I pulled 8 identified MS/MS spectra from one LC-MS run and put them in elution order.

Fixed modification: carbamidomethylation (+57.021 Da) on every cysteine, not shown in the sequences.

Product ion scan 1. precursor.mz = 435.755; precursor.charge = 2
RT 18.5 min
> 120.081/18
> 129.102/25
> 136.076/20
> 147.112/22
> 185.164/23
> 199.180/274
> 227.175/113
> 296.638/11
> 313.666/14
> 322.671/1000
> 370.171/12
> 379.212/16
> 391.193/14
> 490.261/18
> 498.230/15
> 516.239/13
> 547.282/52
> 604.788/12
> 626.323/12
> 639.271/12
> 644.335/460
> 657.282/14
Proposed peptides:
- LLPGSQQK (0.99)
Fragment ions:
y6++: 322.67
y6: 644.34
a2: 199.18
b2: 227.18
y5: 547.28
y1-H2O: 129.10
y1: 147.11
y4: 490.26
y7++: 379.21
internal PGSQQ: 498.23
y6-H2O++: 313.67
internal PGSQ: 370.17
y6-H2O: 626.32

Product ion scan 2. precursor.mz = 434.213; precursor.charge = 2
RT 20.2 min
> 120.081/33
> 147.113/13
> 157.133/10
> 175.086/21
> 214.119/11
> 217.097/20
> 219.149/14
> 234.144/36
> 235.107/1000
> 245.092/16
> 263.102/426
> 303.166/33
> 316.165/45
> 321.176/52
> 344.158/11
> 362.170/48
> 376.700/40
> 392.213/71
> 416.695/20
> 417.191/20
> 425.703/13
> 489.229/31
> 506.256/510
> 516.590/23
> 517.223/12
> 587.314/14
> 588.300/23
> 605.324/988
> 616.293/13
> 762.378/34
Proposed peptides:
- DFVNASSK (0.99)
Fragment ions:
a2: 235.11
y6: 605.32
y5: 506.26
b2: 263.10
y4: 392.21
y3: 321.18
b3: 362.17
y7++: 376.70
y2: 234.14
y6++: 303.17
imm F: 120.08
y5-NH3: 489.23
y6-NH3: 588.30
b2-H2O: 245.09
y6-H2O: 587.31
precursor-NH3++: 425.70
y1: 147.11
internal VN: 214.12
b3-H2O: 344.16

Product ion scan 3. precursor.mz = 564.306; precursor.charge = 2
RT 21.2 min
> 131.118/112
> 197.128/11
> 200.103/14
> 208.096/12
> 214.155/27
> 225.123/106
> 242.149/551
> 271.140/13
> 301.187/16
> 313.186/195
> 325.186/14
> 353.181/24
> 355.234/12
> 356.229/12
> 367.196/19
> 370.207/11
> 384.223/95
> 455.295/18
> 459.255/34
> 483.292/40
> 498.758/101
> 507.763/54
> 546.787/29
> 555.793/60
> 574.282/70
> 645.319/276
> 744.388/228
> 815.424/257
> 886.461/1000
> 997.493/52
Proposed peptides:
- LQAAVADSAGPK (0.99)
Fragment ions:
y10: 886.46
b2: 242.15
y7: 645.32
y9: 815.42
y8: 744.39
b3: 313.19
b2-NH3: 225.12
y11-H2O++: 498.76
b4: 384.22
y6: 574.28
precursor-NH3++: 555.79
y11++: 507.76
y11-NH3: 997.49
b5: 483.29
y5: 459.26
a2: 214.16
b4-NH3: 367.20
a5: 455.30
y3: 301.19
internal QA: 200.10
internal QAA: 271.14
a4: 356.23
internal QAAV: 370.21

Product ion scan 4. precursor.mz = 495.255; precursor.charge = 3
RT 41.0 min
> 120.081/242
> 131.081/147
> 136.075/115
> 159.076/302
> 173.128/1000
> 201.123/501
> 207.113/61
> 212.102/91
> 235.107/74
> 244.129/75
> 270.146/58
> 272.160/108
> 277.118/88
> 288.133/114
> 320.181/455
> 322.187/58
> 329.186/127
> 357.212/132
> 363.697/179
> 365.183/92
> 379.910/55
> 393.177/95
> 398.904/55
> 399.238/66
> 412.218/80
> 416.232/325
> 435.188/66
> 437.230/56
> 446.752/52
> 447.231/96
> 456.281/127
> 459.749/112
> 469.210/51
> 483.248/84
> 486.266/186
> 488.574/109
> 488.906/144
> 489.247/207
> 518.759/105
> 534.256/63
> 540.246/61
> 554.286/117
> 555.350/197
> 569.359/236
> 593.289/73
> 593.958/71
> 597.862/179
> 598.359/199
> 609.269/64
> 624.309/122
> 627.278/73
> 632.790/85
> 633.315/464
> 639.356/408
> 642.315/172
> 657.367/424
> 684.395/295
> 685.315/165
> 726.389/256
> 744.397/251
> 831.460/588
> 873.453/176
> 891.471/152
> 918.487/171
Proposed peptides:
- SIASAYFSPLTGNR (0.90)
Fragment ions:
a2: 173.13
b2: 201.12
y12-H2O++: 633.32
y6-H2O++: 320.18
y6: 657.37
y6-H2O: 639.36
internal AS: 159.08
y7-H2O: 726.39
y7: 744.40
imm F: 120.08
precursor-H2O+++: 489.25
y7-H2O++: 363.70
y8-H2O: 873.45
y12++: 642.32
y8: 891.47
internal AS-CO: 131.08
y6++: 329.19
y10-H2O++: 554.29
imm Y: 136.08
b3: 272.16
y9-H2O++: 518.76
y4: 447.23
internal ASAY: 393.18
b5-H2O: 412.22
internal AY: 235.11
b6: 593.29
internal AY-CO: 207.11
y8-H2O++: 437.23
internal SAYF: 469.21

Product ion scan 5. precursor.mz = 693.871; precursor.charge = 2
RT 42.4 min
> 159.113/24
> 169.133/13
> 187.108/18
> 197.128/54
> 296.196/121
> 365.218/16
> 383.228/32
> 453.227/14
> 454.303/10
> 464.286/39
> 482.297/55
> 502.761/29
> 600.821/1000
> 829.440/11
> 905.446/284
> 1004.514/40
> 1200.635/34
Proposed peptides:
- SVPVVPSFVANDR (0.90)
Fragment ions:
y11++: 600.82
y8: 905.45
internal VPV: 296.20
b5: 482.30
internal VP: 197.13
y9: 1004.51
b5-H2O: 464.29
y11: 1200.64
b4: 383.23
y9++: 502.76
a2: 159.11
b2: 187.11
b4-H2O: 365.22
y8++: 453.23
internal VP-CO: 169.13
a5: 454.30

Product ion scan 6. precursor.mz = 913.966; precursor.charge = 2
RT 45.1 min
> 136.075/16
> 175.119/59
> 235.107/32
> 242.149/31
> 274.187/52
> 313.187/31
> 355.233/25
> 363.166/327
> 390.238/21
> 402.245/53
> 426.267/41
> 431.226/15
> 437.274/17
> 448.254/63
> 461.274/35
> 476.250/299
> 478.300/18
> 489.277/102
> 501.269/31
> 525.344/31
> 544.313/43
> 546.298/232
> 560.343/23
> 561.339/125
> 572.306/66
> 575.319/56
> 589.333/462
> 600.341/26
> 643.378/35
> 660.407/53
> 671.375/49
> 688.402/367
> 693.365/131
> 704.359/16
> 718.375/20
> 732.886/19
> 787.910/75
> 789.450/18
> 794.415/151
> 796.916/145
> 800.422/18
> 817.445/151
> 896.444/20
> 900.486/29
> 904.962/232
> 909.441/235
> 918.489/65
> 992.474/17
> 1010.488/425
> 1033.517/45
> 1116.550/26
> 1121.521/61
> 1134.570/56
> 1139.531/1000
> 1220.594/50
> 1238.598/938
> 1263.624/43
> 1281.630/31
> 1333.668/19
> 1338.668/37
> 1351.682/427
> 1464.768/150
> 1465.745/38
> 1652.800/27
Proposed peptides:
- YAQLLVETDTFGSQVR (0.99)
Fragment ions:
y10: 1139.53
y11: 1238.60
b5: 589.33
y12: 1351.68
y9: 1010.49
b6: 688.40
b3: 363.17
b4: 476.25
y8: 909.44
y5: 546.30
precursor-H2O++: 904.96
y7: 794.42
b7: 817.45
y13: 1464.77
y14++: 796.92
y6: 693.37
a5: 561.34
y4: 489.28
y14-H2O++: 787.91
b5-NH3: 572.31
b8: 918.49
a4: 448.25
y10-H2O: 1121.52
y1: 175.12
b10: 1134.57
a6: 660.41
y3: 402.25
y2: 274.19
y11-H2O: 1220.59
b6-NH3: 671.38
b9: 1033.52
b11-H2O: 1263.62
internal AQLL: 426.27
b2: 235.11
internal AQL: 313.19
internal QL: 242.15
b11: 1281.63
b8-H2O: 900.49
b15: 1652.80
b10-H2O: 1116.55
internal QLL: 355.23
y13++: 732.89
y12-H2O: 1333.67
b7-NH3: 800.42
a7: 789.45
y9-H2O: 992.47
imm Y: 136.08

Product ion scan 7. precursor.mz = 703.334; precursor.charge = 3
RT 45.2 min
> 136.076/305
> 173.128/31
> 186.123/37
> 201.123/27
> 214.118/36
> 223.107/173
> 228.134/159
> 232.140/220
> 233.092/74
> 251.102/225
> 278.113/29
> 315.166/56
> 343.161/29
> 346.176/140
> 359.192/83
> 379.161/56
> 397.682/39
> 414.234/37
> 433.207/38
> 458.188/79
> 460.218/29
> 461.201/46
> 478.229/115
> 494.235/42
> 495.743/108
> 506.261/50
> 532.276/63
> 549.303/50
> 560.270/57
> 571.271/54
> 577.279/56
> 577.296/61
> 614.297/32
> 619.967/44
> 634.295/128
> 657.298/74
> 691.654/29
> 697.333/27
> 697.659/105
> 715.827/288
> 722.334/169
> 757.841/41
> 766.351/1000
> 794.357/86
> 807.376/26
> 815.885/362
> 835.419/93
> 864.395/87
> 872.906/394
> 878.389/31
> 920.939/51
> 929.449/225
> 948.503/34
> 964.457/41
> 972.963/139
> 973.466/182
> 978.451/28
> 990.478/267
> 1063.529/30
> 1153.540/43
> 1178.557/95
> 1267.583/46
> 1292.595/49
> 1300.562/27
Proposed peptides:
- YSLNVTYNYPVHYFDGR (0.99)
Fragment ions:
y12++: 766.35
y14++: 872.91
y13++: 815.89
imm Y: 136.08
y11++: 715.83
y8: 990.48
b2: 251.10
y15++: 929.45
y2: 232.14
y16++ M+1: 973.47
a2: 223.11
internal LN: 228.13
b3-H2O: 346.18
y16++: 972.96
y10++: 634.30
b4: 478.23
y8++: 495.74
precursor-NH3+++: 697.66
y14-NH3++: 864.40
y6: 794.36
b2-H2O: 233.09
y5: 657.30
b5: 577.30
b5-NH3: 560.27
y9++: 577.28
internal SLN: 315.17
internal TYN: 379.16
y15-NH3++: 920.94
a5: 549.30
y10: 1267.58
b4-NH3: 461.20
y15+++: 619.97
y9: 1153.54
y4: 494.24
y16-NH3++: 964.46
y12-NH3++: 757.84
y6++: 397.68
internal SLNV: 414.23
internal NV-CO: 186.12
internal NV: 214.12
internal SL-CO: 173.13
b4-H2O: 460.22
internal YN: 278.11
internal SL: 201.12
precursor-H2O+++: 697.33
y13-NH3++: 807.38

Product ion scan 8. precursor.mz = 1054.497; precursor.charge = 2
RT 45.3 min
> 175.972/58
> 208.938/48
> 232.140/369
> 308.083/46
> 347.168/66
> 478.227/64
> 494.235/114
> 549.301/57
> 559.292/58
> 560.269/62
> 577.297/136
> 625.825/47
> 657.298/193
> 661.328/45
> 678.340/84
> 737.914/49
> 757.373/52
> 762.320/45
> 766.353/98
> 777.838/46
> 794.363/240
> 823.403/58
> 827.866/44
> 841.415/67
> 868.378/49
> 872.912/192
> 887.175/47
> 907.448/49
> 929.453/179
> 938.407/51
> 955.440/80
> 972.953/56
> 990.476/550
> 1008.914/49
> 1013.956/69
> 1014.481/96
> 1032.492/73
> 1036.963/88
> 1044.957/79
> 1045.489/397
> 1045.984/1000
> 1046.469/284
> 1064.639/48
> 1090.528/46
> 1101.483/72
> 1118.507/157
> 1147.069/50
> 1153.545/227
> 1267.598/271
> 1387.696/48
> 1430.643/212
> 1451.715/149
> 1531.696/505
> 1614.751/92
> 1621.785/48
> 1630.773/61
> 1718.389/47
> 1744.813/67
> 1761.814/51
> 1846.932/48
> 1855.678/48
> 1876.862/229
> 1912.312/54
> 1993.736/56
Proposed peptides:
- YSLNVTYNYPVHYFDGR (0.99)
Fragment ions:
precursor-NH3++: 1045.98
y8: 990.48
y12: 1531.70
precursor-H2O++: 1045.49
y2: 232.14
y10: 1267.60
y6: 794.36
b15: 1876.86
y9: 1153.55
y11: 1430.64
y5: 657.30
y14++: 872.91
y15++: 929.45
b9: 1118.51
b12: 1451.72
b5: 577.30
y4: 494.24
y12++: 766.35
b13: 1614.75
b6: 678.34
b8: 955.44
b9-NH3: 1101.48
b7: 841.42
y14: 1744.81
y3: 347.17
b4: 478.23
b5-NH3: 560.27
y13: 1630.77
b7-H2O: 823.40
b5-H2O: 559.29
a5: 549.30
y16++: 972.95
b14: 1761.81
b8-NH3: 938.41
b6-NH3: 661.33

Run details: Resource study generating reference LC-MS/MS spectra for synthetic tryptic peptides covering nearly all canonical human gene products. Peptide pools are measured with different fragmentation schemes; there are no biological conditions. Experimental condition: run type: standard. Fragmentation used: HCD. These are synthetic peptides, not a digest.